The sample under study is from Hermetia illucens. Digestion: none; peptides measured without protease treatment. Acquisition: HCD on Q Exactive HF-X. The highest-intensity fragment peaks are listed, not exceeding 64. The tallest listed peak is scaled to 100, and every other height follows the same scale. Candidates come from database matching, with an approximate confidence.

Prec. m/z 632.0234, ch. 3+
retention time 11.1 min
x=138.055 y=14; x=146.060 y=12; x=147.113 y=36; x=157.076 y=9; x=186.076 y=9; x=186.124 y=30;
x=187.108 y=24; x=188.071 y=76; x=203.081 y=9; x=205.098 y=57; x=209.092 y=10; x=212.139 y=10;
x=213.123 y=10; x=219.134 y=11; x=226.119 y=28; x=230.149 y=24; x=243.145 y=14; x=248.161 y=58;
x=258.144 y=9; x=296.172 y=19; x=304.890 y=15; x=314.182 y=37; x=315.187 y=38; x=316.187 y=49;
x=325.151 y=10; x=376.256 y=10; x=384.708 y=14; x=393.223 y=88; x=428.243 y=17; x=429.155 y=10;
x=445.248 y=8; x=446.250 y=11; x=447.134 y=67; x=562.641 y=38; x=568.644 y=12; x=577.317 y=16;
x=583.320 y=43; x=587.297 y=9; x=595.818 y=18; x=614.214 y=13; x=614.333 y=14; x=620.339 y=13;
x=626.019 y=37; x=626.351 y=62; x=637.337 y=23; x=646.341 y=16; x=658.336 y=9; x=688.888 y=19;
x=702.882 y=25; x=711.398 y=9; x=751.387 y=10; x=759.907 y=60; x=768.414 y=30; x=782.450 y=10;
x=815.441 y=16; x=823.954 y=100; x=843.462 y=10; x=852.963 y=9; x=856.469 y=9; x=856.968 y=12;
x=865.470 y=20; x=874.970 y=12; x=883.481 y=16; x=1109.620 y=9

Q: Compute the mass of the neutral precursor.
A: Using (m/z − 1.00728) × 3, the mass is 1893.048 Da.

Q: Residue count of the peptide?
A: A total of 15 residues.

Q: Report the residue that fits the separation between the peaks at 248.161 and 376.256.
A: Gap 128.095: lysine (K), residue mass 128.095.

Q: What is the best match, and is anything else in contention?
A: KQRRTDLYETINKTK (high, 99%)

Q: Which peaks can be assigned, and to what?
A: 147.113 -> y1, 230.149 -> y2-H2O, 243.145 -> internal NK, 248.161 -> y2, 376.256 -> y3, 384.708 -> b6-NH3 2+, 393.223 -> b6 2+, 595.818 -> b9 2+, 626.019 -> p-H2O 3+, 626.351 -> p-NH3 3+, 637.337 -> b10-H2O 2+, 646.341 -> b10 2+, 702.882 -> b11 2+, 751.387 -> b12-NH3 2+, 759.907 -> b12 2+, 768.414 -> b6-NH3, 815.441 -> b13-NH3 2+, 823.954 -> b13 2+, 865.470 -> b14-H2O 2+, 874.970 -> y14-NH3 2+, 883.481 -> y14 2+, 1109.620 -> y9

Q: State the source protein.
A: omega-amidase (HERILL_LOCUS7309, A0A7R8UPA0), residues 265 to 279.

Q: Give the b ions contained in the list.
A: b6, b9, b10, b11, b12 and b13.

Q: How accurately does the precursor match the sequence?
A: m/z (calc) = 632.0217; error = +2.7 ppm.

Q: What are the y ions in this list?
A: y1, y2, y3, y9 and y14.